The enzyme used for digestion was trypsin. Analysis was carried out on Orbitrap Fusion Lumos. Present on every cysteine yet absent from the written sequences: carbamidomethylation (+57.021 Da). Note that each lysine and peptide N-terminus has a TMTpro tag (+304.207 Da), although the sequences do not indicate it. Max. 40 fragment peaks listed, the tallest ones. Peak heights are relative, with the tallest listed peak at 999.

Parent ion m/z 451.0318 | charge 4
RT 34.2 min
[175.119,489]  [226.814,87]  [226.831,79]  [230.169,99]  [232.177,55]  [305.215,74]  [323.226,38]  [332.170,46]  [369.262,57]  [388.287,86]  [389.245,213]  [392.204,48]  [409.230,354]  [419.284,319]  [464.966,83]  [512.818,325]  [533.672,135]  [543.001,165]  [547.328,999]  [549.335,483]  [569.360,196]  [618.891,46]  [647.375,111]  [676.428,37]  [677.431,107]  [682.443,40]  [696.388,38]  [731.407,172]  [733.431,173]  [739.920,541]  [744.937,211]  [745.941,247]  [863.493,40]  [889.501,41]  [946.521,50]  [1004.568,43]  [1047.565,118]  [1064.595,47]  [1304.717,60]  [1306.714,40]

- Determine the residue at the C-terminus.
  Arginine, i.e. R.

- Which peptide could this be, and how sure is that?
  KTGELVRPHR - 0.99

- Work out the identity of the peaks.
  y1	175.119
cleaved tag	305.215
b1++	369.262
y6++	389.245
y3-NH3	392.204
y3	409.230
b7+++	464.966
b4++	512.818
b9+++	543.001
b5++	569.360
b6++	618.891
y5-NH3	647.375
y7-NH3	889.501
y8-NH3	946.521
y9-NH3	1047.565
y9	1064.595

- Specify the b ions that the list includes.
  b1, b4, b5, b6, b7 and b9.

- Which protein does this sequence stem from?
  Large ribosomal subunit protein bL32 (rpmF, Q6MLJ4), residues 32 to 41.

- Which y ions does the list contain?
  y1, y3, y6 and y9.

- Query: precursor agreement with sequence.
  The deviation from the calculated m/z of 451.0318 is +0.1 ppm.